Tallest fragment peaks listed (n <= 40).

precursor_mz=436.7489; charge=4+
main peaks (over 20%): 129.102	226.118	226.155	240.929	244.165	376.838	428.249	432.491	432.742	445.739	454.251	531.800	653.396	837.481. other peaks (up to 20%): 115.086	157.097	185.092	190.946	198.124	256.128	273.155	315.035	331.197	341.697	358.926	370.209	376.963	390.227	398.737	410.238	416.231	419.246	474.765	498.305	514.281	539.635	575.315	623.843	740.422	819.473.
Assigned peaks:
129.102	y1-H2O
157.097	y3-H2O^2+
185.092	internal SP
198.124	internal PQ-CO
226.118	internal PQ
226.155	y2-H2O
244.165	y2
256.128	b3-NH3
273.155	b3
331.197	y3
341.697	b7^2+
370.209	b4
390.227	b8^2+
410.238	y4-H2O
416.231	y12^3+
419.246	y8^2+
428.249	y4
432.491	parent-NH3^4+
432.742	parent-NH3^4+ 13C
445.739	b9-NH3^2+
454.251	b9^2+
474.765	y9-NH3^2+
498.305	b5
531.800	y10^2+
575.315	y11^2+
623.843	y12^2+
653.396	y6
740.422	y7
819.473	y8-H2O
837.481	y8
Plausible peptides:
* KGSPKPSPQPSPKPSPK | 99%
Modified residues: none; Precursor mass error: -0.8 ppm; Matched intensity: 83%; Backbone bonds with an ion: 12 of 16; Species: Homo sapiens

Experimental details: The sample derives from Homo sapiens. Peptides were fragmented with HCD.